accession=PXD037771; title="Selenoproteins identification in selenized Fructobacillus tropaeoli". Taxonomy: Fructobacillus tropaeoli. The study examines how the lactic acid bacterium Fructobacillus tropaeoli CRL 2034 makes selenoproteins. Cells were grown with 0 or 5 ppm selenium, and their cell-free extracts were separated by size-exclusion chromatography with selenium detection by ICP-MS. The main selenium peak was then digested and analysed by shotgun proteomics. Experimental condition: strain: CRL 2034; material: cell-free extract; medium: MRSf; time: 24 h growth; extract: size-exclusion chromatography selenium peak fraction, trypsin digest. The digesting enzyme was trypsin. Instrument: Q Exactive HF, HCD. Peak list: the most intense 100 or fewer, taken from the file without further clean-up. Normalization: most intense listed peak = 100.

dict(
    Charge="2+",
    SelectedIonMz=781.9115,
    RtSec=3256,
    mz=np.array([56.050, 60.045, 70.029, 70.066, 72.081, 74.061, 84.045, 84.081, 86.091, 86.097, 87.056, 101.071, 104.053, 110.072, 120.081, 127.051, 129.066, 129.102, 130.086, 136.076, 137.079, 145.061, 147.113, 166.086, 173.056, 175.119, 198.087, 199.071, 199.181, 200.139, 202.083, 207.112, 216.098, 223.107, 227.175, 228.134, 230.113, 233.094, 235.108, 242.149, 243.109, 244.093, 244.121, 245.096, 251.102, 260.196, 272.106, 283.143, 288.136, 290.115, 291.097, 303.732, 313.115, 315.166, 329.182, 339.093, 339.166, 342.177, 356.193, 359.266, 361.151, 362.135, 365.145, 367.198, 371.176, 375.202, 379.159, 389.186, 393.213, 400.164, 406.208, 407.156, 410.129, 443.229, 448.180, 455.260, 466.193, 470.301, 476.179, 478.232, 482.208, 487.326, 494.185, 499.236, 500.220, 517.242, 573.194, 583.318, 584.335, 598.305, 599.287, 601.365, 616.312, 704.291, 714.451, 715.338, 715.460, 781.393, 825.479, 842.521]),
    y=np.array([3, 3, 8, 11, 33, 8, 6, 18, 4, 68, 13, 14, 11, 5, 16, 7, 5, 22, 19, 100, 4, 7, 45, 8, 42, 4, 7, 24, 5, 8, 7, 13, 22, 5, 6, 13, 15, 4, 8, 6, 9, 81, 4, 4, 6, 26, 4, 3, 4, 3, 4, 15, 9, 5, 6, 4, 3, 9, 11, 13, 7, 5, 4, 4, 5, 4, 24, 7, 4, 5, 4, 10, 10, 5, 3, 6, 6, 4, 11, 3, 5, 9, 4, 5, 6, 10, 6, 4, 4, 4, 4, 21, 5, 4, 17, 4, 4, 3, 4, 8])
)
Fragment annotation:
y1 147.113
y2 260.196
y3 359.266
y4 487.326
y5 601.365
y6 714.451
b2 173.056
b3 244.093
b4 407.156
b5 494.185
y1-H2O 129.102
y1-NH3 130.086
y4-NH3 470.301
y5-NH3 584.335
y7-NH3 825.479
b5-H2O 476.179
b7-NH3 704.291
a2 145.061
a3 216.098
a4 379.159
a5 466.193
internal GA 129.066
internal NL-CO 200.139
internal SN 202.083
internal AY-CO 207.112
internal YS-CO 223.107
internal NL 228.134
internal YS-H2O 233.094
internal AY 235.108
internal LQ 242.149
internal NQ 243.109
internal YS 251.102
internal SNL 315.166
internal NQV 342.177
internal NLQ 356.193
internal YSN 365.145
internal LNQV 455.260
internal YSNL 478.232
imm. S 60.045
imm. V 72.081
imm. Q-NH3 84.045
imm. K-NH3 84.081
imm. L/I 86.097
imm. N 87.056
imm. Q 101.071
imm. Y 136.076
imm. Y 13C 137.079
b3 13C 245.096
y6 13C 715.460
Sequence: N[+0.9840]GAYSNLQLNQVIK
Match confidence: secure, 98%
Lower-ranked matches: none in contention
PTMs: deamidation on N1
Calculated monoisotopic mass: 1561.8100 Da
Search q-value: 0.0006
Protein's organism: Fructobacillus tropaeoli
Order taken from the database: N1-G2, N6-Q8